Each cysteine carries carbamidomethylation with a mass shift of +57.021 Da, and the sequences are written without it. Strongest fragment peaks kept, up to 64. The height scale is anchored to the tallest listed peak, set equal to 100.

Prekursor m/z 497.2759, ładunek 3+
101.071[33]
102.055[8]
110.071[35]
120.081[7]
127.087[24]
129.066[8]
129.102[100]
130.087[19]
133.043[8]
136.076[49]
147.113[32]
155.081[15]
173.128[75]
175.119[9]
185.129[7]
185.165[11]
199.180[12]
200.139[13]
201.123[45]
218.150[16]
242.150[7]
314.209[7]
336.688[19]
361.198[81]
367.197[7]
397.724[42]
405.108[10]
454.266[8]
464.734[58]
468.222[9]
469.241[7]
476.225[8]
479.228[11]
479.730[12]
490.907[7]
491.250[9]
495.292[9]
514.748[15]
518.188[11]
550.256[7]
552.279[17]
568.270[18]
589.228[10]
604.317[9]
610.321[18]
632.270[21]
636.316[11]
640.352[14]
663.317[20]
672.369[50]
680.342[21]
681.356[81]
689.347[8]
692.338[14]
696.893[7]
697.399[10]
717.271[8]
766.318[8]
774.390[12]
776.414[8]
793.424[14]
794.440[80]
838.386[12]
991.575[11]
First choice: AKLQQQLQNYQK, very likely, 90%
PTMs: none
Chemical formula: C65H108N20O20
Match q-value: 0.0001
Stretches of unproven order: A1-K2, L3-Q6, N9-Q11
Ions assigned: 147.113 = y1, 552.279 = y4, 680.342 = y5, 793.424 = y6, 200.139 = b2, 697.399 = b6, 672.369 = b11(2+), 129.102 = y1-18, 130.087 = y1-17, 663.317 = y5-17, 101.071 = imm. Q, 136.076 = imm. Y

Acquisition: The proteins had been digested by trypsin. Precursors were fragmented using HCD; instrument: Orbitrap Exploris 480.